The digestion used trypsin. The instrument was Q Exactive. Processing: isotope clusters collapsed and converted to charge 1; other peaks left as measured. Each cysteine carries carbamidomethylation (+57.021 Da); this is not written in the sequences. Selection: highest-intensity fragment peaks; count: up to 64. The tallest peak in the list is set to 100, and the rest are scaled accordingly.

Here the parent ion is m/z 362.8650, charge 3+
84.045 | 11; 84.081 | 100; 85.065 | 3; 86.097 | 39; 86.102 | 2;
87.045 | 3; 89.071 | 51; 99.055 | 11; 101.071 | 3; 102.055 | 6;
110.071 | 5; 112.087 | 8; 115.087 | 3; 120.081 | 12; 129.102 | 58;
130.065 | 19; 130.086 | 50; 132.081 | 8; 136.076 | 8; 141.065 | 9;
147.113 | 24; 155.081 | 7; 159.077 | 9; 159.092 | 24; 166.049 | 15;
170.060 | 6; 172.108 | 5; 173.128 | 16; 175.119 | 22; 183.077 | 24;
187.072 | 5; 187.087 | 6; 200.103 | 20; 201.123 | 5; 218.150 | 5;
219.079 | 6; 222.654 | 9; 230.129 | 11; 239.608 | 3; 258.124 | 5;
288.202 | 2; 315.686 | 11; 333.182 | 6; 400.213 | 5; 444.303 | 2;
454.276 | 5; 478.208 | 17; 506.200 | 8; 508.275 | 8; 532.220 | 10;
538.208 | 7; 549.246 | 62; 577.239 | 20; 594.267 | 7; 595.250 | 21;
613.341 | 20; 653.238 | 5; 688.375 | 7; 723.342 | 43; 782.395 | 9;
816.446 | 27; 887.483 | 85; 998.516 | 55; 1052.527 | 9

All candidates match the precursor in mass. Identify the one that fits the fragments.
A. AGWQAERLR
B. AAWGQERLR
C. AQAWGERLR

C
Series b and y, matched ions: 5 for A, 5 for B and 9 for C.

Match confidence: 0.99
Peak identities: 887.483 -> y7 | 998.516 -> y8-NH3 | 86.097 -> immonium L/I | 816.446 -> y6 | 183.077 -> b2-NH3 | 159.092 -> immonium W | 175.119 -> y1 | 613.341 -> y5-NH3 | 200.103 -> b2 | 84.045 -> immonium E-H2O | 315.686 -> y5(2+) | 222.654 -> y3(2+) | 508.275 -> y8(2+) | 112.087 -> immonium R-NH3 | 102.055 -> immonium E | 172.108 -> a2 | 400.213 -> y6-NH3(2+) | 101.071 -> immonium Q | 288.202 -> y2 | 444.303 -> y3